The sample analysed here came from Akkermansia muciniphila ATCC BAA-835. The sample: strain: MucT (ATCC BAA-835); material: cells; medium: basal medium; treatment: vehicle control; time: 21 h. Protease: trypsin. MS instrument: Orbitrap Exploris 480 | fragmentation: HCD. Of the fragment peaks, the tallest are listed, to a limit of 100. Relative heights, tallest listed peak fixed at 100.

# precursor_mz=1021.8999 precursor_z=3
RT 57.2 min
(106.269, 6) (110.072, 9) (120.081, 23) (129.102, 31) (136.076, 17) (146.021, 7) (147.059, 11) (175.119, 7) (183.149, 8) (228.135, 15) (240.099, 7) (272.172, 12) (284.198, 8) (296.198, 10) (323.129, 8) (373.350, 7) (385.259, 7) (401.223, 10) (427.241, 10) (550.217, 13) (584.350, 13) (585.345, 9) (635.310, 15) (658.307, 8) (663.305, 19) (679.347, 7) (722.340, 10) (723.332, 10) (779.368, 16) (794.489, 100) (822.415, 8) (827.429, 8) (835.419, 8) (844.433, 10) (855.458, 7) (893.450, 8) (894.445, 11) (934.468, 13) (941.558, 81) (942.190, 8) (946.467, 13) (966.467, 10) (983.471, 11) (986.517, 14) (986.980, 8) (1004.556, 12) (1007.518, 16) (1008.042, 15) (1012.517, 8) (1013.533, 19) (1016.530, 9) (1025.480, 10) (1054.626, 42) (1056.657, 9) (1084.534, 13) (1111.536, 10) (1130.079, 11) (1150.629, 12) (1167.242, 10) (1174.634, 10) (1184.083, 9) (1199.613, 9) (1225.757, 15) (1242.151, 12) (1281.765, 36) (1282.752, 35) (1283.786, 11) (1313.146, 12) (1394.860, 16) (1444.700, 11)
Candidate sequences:
  LLC(+71.04)MMPSVYNYGLILGGLLFPIAQLPR 20%
  LIC(+71.04)MMPSVYNYGLILGGLLFPIAQLPR 20%
I/L variants: identical fragment masses.
Measured neutral mass: 3062.678 Da
Ions assigned, assuming the first: 175.119 y1, 272.172 y2, 385.259 y3, 584.350 y5, 794.489 y7, 941.558 y8, 1054.626 y9, 1281.765 y12, 1394.860 y13, 401.223 b3, 663.305 b5, 946.467 b8, 635.310 a5, 228.135 int LGG, 284.198 int GLI, 550.217 int LC(+71.04)MM, 120.081 imm(F), 136.076 imm(Y)